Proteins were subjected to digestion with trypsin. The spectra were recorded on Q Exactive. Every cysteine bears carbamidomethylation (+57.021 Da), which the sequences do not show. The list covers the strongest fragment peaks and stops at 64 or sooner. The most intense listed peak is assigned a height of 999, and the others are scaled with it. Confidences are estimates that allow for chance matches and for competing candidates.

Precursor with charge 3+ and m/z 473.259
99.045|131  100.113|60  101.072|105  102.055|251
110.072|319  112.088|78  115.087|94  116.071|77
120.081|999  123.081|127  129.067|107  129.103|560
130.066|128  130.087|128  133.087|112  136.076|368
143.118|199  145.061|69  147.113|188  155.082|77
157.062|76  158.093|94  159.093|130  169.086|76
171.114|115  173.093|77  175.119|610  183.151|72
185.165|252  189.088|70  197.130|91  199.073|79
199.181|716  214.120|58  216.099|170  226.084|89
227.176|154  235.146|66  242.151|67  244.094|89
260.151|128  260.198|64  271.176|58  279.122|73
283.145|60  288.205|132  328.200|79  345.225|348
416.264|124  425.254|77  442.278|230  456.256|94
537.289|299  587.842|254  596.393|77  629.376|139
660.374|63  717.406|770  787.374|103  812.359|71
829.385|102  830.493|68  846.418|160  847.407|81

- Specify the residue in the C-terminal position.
  The residue is arginine (R).

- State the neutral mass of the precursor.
  1416.755 Da, calculated as (m/z − 1.00728) × 3.

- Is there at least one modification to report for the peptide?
  No, nothing to report.

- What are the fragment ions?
  120.081	imm F
175.119	y1
345.225	y3
587.842	y11^2
102.055	imm E
216.099	a2
846.418	b7
629.376	y7
288.205	y2
416.264	y4
829.385	b7-NH3
456.256	y5-NH3
158.093	y1-NH3
226.084	b2-H2O
244.094	b2
328.200	y3-NH3
112.088	imm R-NH3
242.151	AGL internal
271.176	y2-NH3
214.120	GVG internal

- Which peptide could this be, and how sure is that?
  1. NEFRLEGVGAGLR (0.99)

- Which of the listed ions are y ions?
  y1, y2, y3, y4, y7 and y11.

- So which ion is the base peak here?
  The ion imm F gives the peak at m/z 120.081; it corresponds to the immonium ion of phenylalanine.

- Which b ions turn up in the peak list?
  b2 and b7.